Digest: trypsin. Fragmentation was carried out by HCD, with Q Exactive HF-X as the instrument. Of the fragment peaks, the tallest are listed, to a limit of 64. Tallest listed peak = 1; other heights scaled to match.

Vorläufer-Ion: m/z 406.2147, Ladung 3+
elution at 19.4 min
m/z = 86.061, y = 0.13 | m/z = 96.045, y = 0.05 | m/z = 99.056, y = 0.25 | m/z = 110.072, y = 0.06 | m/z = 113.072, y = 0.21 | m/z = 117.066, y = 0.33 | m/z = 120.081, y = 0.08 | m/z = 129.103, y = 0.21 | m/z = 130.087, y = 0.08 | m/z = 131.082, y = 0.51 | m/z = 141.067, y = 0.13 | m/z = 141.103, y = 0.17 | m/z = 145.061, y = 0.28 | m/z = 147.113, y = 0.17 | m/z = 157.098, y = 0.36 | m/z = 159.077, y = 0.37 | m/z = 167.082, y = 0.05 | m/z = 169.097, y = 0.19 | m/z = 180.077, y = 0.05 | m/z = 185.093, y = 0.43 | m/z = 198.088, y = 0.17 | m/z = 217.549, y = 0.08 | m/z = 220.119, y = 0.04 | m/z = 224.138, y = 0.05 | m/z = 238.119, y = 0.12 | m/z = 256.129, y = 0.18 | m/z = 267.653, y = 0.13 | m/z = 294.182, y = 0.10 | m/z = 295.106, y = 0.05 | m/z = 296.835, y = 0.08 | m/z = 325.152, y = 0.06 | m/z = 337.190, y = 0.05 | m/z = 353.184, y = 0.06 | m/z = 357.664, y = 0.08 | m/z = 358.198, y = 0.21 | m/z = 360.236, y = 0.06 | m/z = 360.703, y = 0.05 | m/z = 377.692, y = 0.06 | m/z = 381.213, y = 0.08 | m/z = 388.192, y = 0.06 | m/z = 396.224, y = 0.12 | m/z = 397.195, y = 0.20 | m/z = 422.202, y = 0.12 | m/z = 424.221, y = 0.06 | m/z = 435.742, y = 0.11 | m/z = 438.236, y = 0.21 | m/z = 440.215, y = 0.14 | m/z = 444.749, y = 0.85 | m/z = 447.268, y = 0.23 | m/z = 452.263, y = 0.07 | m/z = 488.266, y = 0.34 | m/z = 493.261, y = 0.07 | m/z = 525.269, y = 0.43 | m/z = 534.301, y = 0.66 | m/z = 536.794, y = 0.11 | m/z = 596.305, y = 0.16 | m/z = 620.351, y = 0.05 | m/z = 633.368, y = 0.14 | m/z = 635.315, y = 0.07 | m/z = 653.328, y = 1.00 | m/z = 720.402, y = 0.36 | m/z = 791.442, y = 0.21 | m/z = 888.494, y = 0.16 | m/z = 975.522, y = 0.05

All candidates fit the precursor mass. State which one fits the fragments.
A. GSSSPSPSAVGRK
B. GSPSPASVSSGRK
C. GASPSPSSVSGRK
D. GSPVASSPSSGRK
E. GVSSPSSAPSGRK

It is B, GSPSPASVSSGRK. In terms of matched b and y ions, the counts are 4 for A, 17 for B, 7 for C, 10 for D and 5 for E.

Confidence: 0.99
Identified fragments:
mz,ion
147.113,y1
360.236,y3
447.268,y4
224.138,y4²⁺
534.301,y5
267.653,y5²⁺
633.368,y6
720.402,y7
360.703,y7²⁺
791.442,y8
396.224,y8²⁺
888.494,y9
444.749,y9²⁺
975.522,y10
488.266,y10²⁺
536.794,y11²⁺
358.198,y11³⁺
145.061,b2
129.103,y1-H2O
130.087,y1-NH3
435.742,y9-H2O²⁺
117.066,a2
238.119,internal SPA-H2O
256.129,internal SPA
353.184,internal PSPA
388.192,internal SSGR
440.215,internal PSPAS